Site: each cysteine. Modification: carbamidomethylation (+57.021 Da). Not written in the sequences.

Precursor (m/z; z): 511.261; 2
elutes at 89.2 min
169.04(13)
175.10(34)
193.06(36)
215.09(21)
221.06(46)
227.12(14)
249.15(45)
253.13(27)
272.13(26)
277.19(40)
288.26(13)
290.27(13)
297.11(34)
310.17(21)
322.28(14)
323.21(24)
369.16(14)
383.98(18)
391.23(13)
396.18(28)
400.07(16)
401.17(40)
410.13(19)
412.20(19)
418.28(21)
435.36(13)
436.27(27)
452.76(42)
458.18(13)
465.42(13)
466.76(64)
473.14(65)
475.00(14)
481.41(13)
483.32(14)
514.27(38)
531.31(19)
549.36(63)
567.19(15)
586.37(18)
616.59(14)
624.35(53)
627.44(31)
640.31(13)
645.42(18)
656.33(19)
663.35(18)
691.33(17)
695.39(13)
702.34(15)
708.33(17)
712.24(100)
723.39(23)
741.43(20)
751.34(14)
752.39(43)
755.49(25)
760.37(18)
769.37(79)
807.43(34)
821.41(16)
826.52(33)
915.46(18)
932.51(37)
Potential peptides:
- QGHILYGYA, 99%
PTMs: none
Matched intensity: 40%
Bond coverage: 6 of 8
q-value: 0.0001
Observed mass: 1020.507 Da
Order taken from the database: Q1-H3
Matched peaks: b2-NH3 (169.04), y2 (253.13), y3 (310.17), b3 (323.21), b4-H2O (418.28), b4 (436.27), b8++ (466.76), y4 (473.14), b5-H2O (531.31), b5 (549.36), y5 (586.37), b6-NH3 (695.39), b6 (712.24), a7 (741.43), b7-H2O (751.34), b7-NH3 (752.39), b7 (769.37), b8-NH3 (915.46), b8 (932.51)

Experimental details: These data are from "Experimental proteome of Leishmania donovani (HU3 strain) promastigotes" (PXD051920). Origin (species): Leishmania donovani. Mid-log promastigotes lysed in SDS/urea buffer; S-Trap trypsin digestion or short-run SDS-PAGE in-gel digestion with trypsin or chymotrypsin; C18 desalting; nanoLC (180 min gradient, C18) on LTQ-Orbitrap Velos Pro, top-20 DDA with dynamic exclusion. Experimental condition: strain: HU3; material: promastigote cells; time: mid-logarithmic growth phase; medium: RPMI with 10% fetal bovine serum and hemin. The proteins had been digested by trypsin. The mass spectrometer used for acquisition was LTQ Orbitrap Velos. Fragments were measured at unit resolution, so match them within 0.5 m/z.